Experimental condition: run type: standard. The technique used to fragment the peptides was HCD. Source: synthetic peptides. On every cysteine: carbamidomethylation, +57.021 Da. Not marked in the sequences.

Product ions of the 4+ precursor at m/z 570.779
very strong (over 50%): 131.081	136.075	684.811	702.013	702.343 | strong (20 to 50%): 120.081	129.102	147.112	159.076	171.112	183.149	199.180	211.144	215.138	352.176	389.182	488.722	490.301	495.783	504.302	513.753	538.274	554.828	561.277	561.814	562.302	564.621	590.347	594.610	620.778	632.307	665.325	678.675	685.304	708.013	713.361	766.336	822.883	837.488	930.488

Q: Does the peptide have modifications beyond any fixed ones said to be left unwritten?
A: No, there is none to report.

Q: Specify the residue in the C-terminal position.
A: It is arginine (R).

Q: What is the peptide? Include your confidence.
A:
#1 SAQVLHLYGATYSADGEDRAR | high, 99%

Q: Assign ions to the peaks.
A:
a2	131.081
Imm-Y	136.075
b2	159.076
y6^2	352.176
y9^2	488.722
b11-H2O^2	562.302
y16^3	594.610
y11^2	620.778
y17^3	632.307
y18^3	665.325
y13^2	684.811
y19^3	708.013
y14^2	766.336
y15^2	822.883

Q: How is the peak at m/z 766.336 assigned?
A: At m/z 766.336 the ion is y14^2, which denotes the last 14 residues (YGATYSADGEDRAR), charge 2+.

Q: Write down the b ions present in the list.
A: b2.